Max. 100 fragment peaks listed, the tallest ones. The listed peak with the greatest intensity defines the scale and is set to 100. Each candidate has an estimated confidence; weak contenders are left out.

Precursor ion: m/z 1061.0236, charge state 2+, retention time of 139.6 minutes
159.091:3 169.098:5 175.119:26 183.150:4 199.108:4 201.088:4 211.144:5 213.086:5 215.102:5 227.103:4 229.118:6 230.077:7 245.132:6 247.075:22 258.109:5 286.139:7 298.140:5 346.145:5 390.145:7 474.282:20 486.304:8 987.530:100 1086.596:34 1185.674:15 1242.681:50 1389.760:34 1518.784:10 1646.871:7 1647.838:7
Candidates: {"MDVEGAEFGVVPTLSDWLR": "99%"}
Modified residues: none
Formula: C95H145N23O30S
Precursor mass error: +3.7 ppm
Intensity explained: 85%
Cleavages seen: 11 of 18
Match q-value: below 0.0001
Taxon: Ruegeria pomeroyi
Measured neutral mass: 2120.033 Da
Peaks accounted for: Imm-W 159.091 | y1 175.119 | internal-PT 199.108 | internal-AE 201.088 | internal-DV 215.102 | internal-VE 229.118 | b2 247.075 | internal-EGA 258.109 | internal-VEG 286.139 | b3 346.145 | y3 474.282 | y8 987.530 | y9 1086.596 | y10 1185.674 | y11 1242.681 | y12 1389.760 | y13 1518.784 | y15 1646.871

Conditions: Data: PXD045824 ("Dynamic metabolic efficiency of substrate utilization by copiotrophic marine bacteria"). The study covers Alteromonas macleodii and Ruegeria pomeroyi DSS-3. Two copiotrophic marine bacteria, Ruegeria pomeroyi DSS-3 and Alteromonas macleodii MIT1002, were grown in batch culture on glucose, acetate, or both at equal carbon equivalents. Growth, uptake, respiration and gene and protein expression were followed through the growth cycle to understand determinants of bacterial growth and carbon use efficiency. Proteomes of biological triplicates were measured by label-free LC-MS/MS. The sample: strain: DSS-3; material: cells; medium: acetate. Digested with trypsin. Measured on Orbitrap Fusion.